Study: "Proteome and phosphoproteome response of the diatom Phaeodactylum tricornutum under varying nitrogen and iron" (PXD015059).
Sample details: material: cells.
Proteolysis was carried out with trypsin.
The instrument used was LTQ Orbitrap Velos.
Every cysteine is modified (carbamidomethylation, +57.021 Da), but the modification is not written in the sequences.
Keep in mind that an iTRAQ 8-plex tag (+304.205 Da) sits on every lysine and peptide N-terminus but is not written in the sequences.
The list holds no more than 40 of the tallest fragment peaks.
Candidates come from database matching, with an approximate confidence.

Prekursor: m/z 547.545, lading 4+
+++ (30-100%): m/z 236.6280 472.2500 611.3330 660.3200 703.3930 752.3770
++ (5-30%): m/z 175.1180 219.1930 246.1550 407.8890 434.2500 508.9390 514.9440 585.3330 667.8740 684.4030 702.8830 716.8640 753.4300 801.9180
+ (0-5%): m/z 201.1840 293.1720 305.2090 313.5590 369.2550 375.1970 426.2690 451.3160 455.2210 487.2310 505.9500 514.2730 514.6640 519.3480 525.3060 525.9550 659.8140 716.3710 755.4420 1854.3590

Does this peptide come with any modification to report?
Yes, it carries phosphorylation on S3.

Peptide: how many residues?
Its length is 14 residues.

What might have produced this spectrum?
KNS[Phospho]EGDIAVIPEAR
Match confidence: 99%

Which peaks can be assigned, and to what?
175.1180  y1
236.6280  y4^2
246.1550  y2
293.1720  y5^2
305.2090  intact tag
369.2550  b1^2
375.1970  y3
455.2210  y4-17
472.2500  y4
525.3060  b4-98^2
585.3330  y5
611.3330  b6-98^2
660.3200  b6^2
667.8740  b7-98^2
684.4030  y6
703.3930  b8-98^2
716.8640  b7^2
752.3770  b8^2
755.4420  y7
801.9180  b9^2

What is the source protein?
UBC core domain-containing protein (PHATRDRAFT_48512, B7G7I5), residues 462 to 475.

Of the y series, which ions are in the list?
y1, y2, y3, y4, y5, y6 and y7.

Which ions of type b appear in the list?
b1, b6, b7, b8 and b9.

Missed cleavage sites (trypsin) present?
1, namely after K1.